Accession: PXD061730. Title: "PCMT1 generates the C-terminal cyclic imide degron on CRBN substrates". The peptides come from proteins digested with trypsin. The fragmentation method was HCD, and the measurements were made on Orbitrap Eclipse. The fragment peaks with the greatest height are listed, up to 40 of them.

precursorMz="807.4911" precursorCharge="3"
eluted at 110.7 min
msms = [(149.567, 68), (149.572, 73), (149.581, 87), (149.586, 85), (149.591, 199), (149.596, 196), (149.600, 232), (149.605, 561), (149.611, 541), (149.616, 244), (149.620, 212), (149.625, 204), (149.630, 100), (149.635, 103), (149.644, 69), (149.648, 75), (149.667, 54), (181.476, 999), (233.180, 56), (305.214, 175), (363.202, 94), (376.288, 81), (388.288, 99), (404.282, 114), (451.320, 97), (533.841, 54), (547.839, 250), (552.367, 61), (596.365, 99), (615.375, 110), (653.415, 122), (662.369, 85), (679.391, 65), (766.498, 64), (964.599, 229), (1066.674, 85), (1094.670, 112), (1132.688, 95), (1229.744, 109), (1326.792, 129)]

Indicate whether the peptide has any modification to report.
Yes, record a TMTpro tag on the N-terminus, a TMTpro tag on K4 and a TMTpro tag on K14.

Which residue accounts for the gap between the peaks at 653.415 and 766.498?
The gap is 113.083, which matches leucine or isoleucine (L/I), residue mass 113.084.

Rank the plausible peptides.
(+304.21)-VEEK(+304.21)PPPAPTITTK(+304.21)
Reliability: secure, 99%

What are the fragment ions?
305.21 tag ion, 363.20 internal PPPA, 376.29 a1, 404.28 b1, 451.32 y1, 547.84 b4++, 552.37 y2, 596.37 b5++, 615.38 y9++, 653.42 y3, 662.37 b3, 766.50 y4, 964.60 y6, 1066.67 a4, 1094.67 b4, 1132.69 y8, 1229.74 y9, 1326.79 y10